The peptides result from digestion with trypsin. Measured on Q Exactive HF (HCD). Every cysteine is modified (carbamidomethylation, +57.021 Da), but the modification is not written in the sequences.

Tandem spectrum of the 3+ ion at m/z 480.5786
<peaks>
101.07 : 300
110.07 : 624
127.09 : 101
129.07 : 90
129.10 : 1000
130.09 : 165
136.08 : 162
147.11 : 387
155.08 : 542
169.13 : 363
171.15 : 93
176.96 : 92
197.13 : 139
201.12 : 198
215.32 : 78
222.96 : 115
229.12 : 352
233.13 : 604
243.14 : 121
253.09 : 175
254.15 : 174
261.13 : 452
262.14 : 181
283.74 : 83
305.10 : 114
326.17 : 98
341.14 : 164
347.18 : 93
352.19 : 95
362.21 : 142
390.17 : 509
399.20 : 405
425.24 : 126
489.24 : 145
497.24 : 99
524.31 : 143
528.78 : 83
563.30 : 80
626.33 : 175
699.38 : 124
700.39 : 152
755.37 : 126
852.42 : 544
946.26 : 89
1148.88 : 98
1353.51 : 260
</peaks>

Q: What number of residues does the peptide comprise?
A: 12 amino acid residues.

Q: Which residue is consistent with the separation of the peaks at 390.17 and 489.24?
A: Spacing 99.07 -> valine (V), residue mass 99.07.

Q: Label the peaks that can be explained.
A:
129.10 → y1-H2O
110.07 → Imm-H
233.13 → a2
852.42 → y7
390.17 → b3
261.13 → b2
399.20 → y3
147.11 → y1
229.12 → internal EV
201.12 → internal EV-CO
262.14 → y2
253.09 → internal HD
626.33 → y5
130.09 → y1-NH3
341.14 → internal PEN
489.24 → b4
524.31 → b5-CH4SO
197.13 → b2-CH4SO
425.24 → b4-CH4SO
755.37 → y6
243.14 → internal LE
326.17 → b3-CH4SO

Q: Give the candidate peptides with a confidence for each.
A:
- M(ox)LEVVPENIHDK: 0.99

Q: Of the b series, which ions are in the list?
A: b2, b3 and b4.

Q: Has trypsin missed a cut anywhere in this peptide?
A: Missed cleavages: none.

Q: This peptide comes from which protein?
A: Fructose-1,6-bisphosphatase (SMACR_03433, A0A8S8ZIH3), residues 319 to 330.